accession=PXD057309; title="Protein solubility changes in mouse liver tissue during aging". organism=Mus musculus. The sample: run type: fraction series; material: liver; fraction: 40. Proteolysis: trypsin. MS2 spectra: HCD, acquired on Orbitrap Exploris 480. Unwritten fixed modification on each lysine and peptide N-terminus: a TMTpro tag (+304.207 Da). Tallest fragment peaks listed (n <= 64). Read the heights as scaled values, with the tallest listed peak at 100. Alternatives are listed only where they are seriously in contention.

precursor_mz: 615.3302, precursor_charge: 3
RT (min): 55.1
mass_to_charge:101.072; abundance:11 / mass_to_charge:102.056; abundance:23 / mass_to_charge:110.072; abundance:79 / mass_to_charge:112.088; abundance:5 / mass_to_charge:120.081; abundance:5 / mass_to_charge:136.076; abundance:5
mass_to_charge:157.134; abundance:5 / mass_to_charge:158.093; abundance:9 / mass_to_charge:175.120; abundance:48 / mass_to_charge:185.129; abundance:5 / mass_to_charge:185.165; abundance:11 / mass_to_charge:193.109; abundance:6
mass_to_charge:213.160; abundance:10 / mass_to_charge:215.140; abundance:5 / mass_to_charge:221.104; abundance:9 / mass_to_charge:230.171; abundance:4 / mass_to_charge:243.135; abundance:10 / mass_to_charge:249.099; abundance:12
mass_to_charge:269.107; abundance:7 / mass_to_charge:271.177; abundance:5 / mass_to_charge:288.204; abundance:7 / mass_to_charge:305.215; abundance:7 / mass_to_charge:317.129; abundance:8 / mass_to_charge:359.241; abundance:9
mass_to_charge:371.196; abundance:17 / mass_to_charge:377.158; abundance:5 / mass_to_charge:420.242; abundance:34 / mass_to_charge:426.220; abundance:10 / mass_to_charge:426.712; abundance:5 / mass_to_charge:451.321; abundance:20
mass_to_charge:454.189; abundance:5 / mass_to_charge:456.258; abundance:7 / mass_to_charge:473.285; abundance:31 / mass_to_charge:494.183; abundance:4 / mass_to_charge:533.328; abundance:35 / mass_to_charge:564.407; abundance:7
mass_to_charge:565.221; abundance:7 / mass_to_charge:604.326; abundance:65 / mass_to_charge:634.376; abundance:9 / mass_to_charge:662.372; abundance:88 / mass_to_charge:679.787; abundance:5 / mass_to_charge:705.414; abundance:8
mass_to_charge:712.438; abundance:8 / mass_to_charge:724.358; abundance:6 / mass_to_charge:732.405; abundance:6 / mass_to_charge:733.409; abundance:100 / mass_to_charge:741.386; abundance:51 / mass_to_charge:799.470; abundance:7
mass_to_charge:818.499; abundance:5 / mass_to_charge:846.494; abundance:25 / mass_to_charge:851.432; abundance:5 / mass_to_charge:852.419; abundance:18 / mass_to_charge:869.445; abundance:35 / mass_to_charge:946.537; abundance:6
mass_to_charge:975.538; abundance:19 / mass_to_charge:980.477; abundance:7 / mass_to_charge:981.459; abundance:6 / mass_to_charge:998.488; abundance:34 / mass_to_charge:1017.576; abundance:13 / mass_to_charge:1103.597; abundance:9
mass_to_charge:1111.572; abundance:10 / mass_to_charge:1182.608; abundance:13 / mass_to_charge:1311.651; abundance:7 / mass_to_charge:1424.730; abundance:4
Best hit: DLEALEQHMNALR
Match probability: 99%
Modifications: only the fixed ones
Calculated mass: 1842.9583 Da
Mass error: +5.7 ppm
Backbone bonds with an ion: 12 of 12
Observed mass: 1842.969 Da
Order not fixed by the main ion series: none
Assignments: imm Q = 101.07, imm E = 102.06, imm H = 110.07, imm R-NH3 = 112.09, internal AL-CO = 157.13, y1-NH3 = 158.09, y1 = 175.12, internal AL = 185.13, internal LE-CO = 215.14, internal LE = 243.14, internal HM = 269.11, y2-NH3 = 271.18, y2 = 288.20, intact tag = 305.22, internal MNA = 317.13, y3 = 359.24, y6²⁺ = 371.20, b1 = 420.24, y7-NH3²⁺ = 426.71, internal HMNA = 454.19, y4-NH3 = 456.26, y4 = 473.29, b2 = 533.33, y5 = 604.33, a3 = 634.38, b3 = 662.37, a4 = 705.41, y6-NH3 = 724.36, b4 = 733.41, y6 = 741.39, a5 = 818.50, b5 = 846.49, y7-NH3 = 852.42, y7 = 869.45, b6 = 975.54, y8-H2O = 980.48, y8-NH3 = 981.46, y8 = 998.49, b7 = 1103.60, y9 = 1111.57, y10 = 1182.61, y11 = 1311.65, y12 = 1424.73